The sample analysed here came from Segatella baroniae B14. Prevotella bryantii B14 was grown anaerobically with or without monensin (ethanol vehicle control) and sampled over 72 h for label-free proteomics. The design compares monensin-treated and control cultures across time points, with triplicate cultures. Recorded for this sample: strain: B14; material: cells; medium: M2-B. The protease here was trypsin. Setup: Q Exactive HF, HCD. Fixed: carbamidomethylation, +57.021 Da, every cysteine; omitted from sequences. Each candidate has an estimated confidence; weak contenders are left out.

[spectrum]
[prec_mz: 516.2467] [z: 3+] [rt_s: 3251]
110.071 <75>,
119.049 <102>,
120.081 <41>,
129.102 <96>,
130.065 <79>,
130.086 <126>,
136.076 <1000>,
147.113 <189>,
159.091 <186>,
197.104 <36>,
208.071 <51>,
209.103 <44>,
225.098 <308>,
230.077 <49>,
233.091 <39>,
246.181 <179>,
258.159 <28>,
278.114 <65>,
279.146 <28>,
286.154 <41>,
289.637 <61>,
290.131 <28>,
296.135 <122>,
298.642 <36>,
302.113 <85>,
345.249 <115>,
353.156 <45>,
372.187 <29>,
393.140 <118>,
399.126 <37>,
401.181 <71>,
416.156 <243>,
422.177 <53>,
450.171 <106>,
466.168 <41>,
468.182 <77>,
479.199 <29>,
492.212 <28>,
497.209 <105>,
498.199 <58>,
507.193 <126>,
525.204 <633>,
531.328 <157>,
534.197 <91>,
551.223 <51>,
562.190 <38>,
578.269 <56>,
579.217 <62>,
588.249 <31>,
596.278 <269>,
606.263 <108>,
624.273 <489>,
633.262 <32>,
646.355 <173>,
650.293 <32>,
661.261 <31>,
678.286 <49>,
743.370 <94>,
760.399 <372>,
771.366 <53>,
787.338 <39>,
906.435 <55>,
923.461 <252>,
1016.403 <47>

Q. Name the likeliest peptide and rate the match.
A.
  SHAGDGVYNDWVVK 99%

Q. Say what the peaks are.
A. imm H (110.071); y(1)-H2O (129.102); y(1)-NH3 (130.086); imm Y (136.076); y(1) (147.113); imm W (159.091); a(2) (197.104); int HA (209.103); b(2) (225.098); int ND (230.077); y(2) (246.181); int WV-CO (258.159); int YN (278.114); int WV (286.154); b(3) (296.135); int DW (302.113); y(3) (345.249); b(4) (353.156); y(6)-NH3²⁺ (372.187); int YND (393.140); int DWV (401.181); int NDW (416.156); b(5)-H2O (450.171); b(5) (468.182); a(6) (497.209); b(6)-H2O (507.193); b(6) (525.204); y(4) (531.328); int YNDW (579.217); a(7) (596.278); b(7)-H2O (606.263); b(7) (624.273); y(5) (646.355); y(6)-NH3 (743.370); y(6) (760.399); b(8) (787.338); y(7)-NH3 (906.435); y(7) (923.461); b(10) (1016.403)

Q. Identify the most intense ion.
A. The ion observed at m/z 136.076 is imm Y. It represents the immonium ion of tyrosine.

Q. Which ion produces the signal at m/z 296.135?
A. At m/z 296.135 the ion is b(3), which denotes the first 3 residues (SHA), charge 1+.

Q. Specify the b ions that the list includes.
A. b2, b3, b4, b5, b6, b7, b8 and b10.